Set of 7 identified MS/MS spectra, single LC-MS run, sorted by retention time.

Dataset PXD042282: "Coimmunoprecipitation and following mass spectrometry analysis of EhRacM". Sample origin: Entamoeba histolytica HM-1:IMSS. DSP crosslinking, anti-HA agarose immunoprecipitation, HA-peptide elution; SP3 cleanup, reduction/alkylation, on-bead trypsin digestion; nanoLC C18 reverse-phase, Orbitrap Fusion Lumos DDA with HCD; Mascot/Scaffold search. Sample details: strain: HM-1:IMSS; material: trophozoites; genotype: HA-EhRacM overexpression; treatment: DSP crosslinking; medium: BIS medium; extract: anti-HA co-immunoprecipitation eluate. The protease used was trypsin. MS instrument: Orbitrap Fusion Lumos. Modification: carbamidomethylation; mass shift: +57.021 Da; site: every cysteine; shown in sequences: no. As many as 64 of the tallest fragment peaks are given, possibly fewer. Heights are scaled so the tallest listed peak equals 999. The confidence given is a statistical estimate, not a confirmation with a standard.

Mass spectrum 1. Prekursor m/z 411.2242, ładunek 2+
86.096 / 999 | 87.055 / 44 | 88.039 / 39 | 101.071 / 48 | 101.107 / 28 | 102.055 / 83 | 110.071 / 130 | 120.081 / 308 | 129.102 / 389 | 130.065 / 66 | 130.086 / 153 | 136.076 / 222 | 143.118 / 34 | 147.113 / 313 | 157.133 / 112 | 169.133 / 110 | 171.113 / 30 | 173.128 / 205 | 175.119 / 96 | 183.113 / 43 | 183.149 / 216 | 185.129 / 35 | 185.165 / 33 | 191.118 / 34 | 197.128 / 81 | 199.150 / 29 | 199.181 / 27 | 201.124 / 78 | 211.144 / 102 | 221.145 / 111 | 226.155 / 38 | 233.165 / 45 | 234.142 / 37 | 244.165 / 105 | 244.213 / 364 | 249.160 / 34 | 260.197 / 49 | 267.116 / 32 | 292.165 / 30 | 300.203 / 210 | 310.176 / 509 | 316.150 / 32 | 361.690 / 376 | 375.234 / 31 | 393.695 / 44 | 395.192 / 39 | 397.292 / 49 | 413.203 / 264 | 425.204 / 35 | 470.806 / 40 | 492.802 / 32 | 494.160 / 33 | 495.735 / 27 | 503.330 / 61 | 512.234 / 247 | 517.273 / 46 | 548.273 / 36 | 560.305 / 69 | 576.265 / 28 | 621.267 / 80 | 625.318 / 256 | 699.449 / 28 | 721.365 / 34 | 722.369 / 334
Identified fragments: imm. L/I = 86.096, imm. D = 88.039, imm. K = 101.107, y1-18 = 129.102, y1-17 = 130.086, imm. Y = 136.076, y1 = 147.113, a2 = 169.133, internal LS-28 = 173.128, internal LS-18 = 183.113, internal PL-28 = 183.149, b2 = 197.128, internal LS = 201.124, internal PL = 211.144, y2-18 = 292.165, y2 = 310.176, internal LSD = 316.150, y6^2 = 361.690, internal PLSD = 413.203, y3 = 425.204, y4 = 512.234, internal PLSDY = 576.265, y5 = 625.318, y6 = 722.369
Plausible peptides: {"VPLSDYK": "99%"}
Calculated mass: 820.4331 Da | Measured neutral mass: 820.434 Da

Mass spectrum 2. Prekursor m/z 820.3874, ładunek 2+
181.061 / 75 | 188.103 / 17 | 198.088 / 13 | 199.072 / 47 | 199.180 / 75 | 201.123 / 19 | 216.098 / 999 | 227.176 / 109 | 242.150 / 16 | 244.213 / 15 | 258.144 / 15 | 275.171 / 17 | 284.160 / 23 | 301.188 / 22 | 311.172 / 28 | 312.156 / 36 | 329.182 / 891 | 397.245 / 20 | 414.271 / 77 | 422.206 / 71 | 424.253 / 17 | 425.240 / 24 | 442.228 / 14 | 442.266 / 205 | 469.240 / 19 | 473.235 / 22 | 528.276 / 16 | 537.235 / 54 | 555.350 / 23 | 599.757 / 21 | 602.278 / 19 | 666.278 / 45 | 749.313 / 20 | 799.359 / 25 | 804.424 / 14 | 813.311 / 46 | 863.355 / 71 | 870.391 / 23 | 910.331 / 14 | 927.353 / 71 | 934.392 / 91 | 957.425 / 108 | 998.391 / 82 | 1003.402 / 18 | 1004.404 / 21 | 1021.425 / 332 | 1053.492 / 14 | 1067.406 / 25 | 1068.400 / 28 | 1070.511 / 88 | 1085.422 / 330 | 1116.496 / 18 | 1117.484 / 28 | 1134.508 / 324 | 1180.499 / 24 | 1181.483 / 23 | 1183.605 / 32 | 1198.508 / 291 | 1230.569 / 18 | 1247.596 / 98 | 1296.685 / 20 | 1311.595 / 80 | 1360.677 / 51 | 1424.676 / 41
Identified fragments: a2 = 188.103, b2-18 = 198.088, b2-17 = 199.072, internal LI-28 = 199.180, internal IS = 201.123, b2 = 216.098, internal LI = 227.176, internal QL = 242.150, y2-17 = 258.144, y2 = 275.171, a3 = 301.188, b3-18 = 311.172, b3-17 = 312.156, b3 = 329.182, a4 = 414.271, y3 = 422.206, b4-18 = 424.253, b4-17 = 425.240, b4 = 442.266, y4-64 = 473.235, y4 = 537.235, b5 = 555.350, y10^2 = 599.757, y5-64 = 602.278, y5 = 666.278, y6-64 = 749.313, y6 = 813.311, y7-64 = 863.355, y7-17 = 910.331, y7 = 927.353, y8-64 = 934.392, y8 = 998.391, y9-64 = 1021.425, y9-18 = 1067.406, y9-17 = 1068.400, y9 = 1085.422, y10-64 = 1134.508, y10-18 = 1180.499, y10-17 = 1181.483, y10 = 1198.508, y11-64 = 1247.596, y11 = 1311.595, y12-64 = 1360.677, y12 = 1424.676
Plausible peptides: {"SQLIISANM[Oxidation]EDM[Oxidation]QK": "99%"}
Calculated mass: 1638.7593 Da | Measured neutral mass: 1638.760 Da

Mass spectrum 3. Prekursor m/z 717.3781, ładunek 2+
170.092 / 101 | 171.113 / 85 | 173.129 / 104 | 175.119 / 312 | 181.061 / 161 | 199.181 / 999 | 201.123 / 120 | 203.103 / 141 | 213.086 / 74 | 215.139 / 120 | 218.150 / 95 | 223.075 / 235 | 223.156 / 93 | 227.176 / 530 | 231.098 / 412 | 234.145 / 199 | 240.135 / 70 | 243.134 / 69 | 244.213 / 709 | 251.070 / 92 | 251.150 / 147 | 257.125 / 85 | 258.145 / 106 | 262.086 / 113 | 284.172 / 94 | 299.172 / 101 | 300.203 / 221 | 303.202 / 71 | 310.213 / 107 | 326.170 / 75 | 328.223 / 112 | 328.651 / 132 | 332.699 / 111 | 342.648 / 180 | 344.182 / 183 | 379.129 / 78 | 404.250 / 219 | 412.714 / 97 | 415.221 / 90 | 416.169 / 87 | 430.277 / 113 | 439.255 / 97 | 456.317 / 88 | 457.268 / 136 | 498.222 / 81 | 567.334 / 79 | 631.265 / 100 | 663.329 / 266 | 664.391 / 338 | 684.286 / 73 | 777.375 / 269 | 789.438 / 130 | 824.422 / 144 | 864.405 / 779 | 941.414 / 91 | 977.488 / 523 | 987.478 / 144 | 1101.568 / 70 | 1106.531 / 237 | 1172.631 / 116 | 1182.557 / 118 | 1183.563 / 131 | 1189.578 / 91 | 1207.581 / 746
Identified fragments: internal GI = 171.113, internal LS-28 = 173.129, a2 = 199.181, internal LS = 201.123, internal TE-28 = 203.103, internal TE-18 = 213.086, internal IT = 215.139, b2 = 227.176, internal TE = 231.098, y2 = 234.145, internal GIS-18 = 240.135, internal EL = 243.134, internal GIS = 258.145, b3-18 = 310.213, internal ITE-18 = 326.170, b3 = 328.223, internal ITE = 344.182, y4 = 404.250, b4-18 = 439.255, b4 = 457.268, y7 = 663.329, y8 = 777.375, y9 = 864.405, y10 = 977.488, y11 = 1106.531, y12-18 = 1189.578, y12 = 1207.581
Plausible peptides: {"LITELSNGSDGISK": "99%"}
Calculated mass: 1432.7409 Da | Measured neutral mass: 1432.742 Da

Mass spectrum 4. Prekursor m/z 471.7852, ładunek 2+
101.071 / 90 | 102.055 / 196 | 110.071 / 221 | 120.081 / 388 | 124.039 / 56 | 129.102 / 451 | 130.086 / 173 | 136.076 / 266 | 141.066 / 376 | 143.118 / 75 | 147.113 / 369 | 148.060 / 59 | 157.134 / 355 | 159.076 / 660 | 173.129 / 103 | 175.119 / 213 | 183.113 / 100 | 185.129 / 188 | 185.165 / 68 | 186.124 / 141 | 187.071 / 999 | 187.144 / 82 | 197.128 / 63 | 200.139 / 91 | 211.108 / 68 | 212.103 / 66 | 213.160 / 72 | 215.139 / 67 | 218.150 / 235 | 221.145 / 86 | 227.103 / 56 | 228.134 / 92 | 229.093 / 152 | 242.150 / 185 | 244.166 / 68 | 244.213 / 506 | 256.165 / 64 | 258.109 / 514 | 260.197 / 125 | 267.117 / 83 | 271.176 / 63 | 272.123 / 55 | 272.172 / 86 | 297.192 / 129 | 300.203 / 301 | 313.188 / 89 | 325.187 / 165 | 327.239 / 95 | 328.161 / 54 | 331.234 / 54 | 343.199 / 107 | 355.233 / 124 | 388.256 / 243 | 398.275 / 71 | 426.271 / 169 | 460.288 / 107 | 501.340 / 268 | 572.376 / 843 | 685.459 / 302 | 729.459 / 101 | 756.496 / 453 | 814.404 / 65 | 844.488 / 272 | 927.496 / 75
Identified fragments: imm. E = 102.055, y1-18 = 129.102, y1-17 = 130.086, y1 = 147.113, internal AI-28 = 157.134, a2 = 159.076, internal AI = 185.129, b2 = 187.071, y2-18 = 200.139, y2 = 218.150, internal ALG = 242.150, internal AIA = 256.165, b3 = 258.109, y3 = 331.234, internal IALG = 355.233, y4 = 388.256, y5 = 501.340, y6 = 572.376, y7 = 685.459, y8 = 756.496
Plausible peptides: {"GEAIALGIAK": "99%"}
Calculated mass: 941.5546 Da | Measured neutral mass: 941.556 Da

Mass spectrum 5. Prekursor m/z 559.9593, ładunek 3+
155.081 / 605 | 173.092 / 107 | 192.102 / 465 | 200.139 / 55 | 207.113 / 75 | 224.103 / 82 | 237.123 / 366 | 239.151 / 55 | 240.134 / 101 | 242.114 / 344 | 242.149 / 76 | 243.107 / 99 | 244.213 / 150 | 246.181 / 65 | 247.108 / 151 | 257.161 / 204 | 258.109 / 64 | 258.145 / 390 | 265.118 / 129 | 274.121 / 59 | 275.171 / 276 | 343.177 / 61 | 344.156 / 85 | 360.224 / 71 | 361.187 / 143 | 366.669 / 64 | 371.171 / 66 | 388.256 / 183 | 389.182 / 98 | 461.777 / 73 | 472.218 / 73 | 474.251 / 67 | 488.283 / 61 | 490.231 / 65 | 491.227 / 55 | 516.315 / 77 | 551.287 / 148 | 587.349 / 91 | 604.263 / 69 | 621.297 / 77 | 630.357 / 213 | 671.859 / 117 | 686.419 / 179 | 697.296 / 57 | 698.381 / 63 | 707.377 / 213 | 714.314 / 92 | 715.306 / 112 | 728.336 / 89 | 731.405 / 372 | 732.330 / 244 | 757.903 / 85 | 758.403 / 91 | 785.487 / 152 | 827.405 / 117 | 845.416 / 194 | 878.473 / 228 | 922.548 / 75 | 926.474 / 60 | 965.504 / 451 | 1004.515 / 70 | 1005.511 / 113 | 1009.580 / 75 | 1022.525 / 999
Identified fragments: a2 = 237.123, y2 = 246.181, b2-18 = 247.108, b2 = 265.118, y3 = 360.224, y8^2 = 461.777, y4 = 488.283, y5 = 587.349, y12^2 = 671.859, y6 = 686.419, y13^2 = 707.377, y14^2 = 757.903, y14^2 M+1 = 758.403, y7 = 785.487, y8 = 922.548, y9 = 1009.580
Plausible peptides: {"YTAGEFSHVVVQNVK": "99%"}
Calculated mass: 1676.8522 Da | Measured neutral mass: 1676.856 Da

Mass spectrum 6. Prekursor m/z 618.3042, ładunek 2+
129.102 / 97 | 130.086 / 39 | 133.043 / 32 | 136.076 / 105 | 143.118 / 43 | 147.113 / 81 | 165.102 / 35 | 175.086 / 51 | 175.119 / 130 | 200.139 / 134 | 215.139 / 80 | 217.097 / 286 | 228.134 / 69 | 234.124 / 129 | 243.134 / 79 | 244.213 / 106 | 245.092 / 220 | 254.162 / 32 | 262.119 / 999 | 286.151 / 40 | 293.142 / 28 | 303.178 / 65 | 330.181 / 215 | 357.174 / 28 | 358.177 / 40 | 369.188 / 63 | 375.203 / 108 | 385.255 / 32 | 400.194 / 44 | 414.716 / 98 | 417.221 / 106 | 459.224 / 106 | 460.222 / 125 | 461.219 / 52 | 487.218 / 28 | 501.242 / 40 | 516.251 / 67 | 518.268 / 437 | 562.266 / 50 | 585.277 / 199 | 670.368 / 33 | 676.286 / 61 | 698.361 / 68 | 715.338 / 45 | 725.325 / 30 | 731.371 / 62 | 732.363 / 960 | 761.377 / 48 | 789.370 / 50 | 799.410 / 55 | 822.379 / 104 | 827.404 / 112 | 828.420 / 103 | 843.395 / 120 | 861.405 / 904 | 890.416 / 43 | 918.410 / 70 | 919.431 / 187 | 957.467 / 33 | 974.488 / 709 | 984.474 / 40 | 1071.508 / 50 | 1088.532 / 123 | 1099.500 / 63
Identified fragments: y1 = 175.119, internal NL-28 = 200.139, internal LE-28 = 215.139, internal NL = 228.134, a2 = 234.124, internal LE = 243.134, b2-17 = 245.092, b2 = 262.119, y2-17 = 286.151, y2 = 303.178, internal NLE = 357.174, b3-17 = 358.177, b3 = 375.203, y3-17 = 400.194, y3 = 417.221, b4-17 = 487.218, y4-17 = 501.242, y4 = 518.268, y6-17 = 715.338, y6 = 732.363, y7-18 = 843.395, y7 = 861.405, y8-17 = 957.467, y8 = 974.488, y9-17 = 1071.508, y9 = 1088.532
Plausible peptides: {"FNLEDVTNQR": "99%"}
Calculated mass: 1234.5942 Da | Measured neutral mass: 1234.594 Da

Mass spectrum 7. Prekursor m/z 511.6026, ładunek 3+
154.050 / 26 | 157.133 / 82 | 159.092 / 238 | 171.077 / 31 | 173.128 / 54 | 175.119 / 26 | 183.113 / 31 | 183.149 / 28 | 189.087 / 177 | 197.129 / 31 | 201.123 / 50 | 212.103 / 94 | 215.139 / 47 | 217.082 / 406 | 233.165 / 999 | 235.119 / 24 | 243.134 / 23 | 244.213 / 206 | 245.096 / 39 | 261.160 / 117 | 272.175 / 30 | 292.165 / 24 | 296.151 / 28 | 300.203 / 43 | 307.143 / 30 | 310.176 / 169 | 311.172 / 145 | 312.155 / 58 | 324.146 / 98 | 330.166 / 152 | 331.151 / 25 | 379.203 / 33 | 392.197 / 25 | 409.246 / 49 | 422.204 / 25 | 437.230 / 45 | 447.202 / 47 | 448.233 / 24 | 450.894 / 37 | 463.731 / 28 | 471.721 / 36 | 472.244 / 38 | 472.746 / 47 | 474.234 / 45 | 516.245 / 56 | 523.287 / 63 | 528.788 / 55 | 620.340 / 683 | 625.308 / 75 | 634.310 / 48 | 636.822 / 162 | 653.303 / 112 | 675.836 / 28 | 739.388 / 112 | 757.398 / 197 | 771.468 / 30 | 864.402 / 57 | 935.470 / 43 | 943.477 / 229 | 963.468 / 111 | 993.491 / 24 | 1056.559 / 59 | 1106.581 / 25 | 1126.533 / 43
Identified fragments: imm. W = 159.092, internal IS-28 = 173.128, internal IS-18 = 183.113, internal SE-28 = 189.087, internal IS = 201.123, internal PN = 212.103, internal EI-28 = 215.139, internal SE = 217.082, a2 = 233.165, internal HP = 235.119, internal EI = 243.134, b2 = 261.160, y2-18 = 292.165, internal WH-28 = 296.151, y2 = 310.176, internal PNV = 311.172, internal ISE-18 = 312.155, internal WH = 324.146, internal ISE = 330.166, y6^2 = 379.203, y3 = 409.246, internal IWH = 437.230, internal HPNV = 448.233, y7-17^2 = 463.731, y7^2 = 472.244, internal PNVY = 474.234, internal SEIW = 516.245, y4 = 523.287, y8^2 = 528.788, y5 = 620.340, y10^2 = 636.822, y6 = 757.398, y7 = 943.477, y8 = 1056.559
Plausible peptides: {"FISEIWHPNVYK": "99%"}
Calculated mass: 1531.7823 Da | Measured neutral mass: 1531.786 Da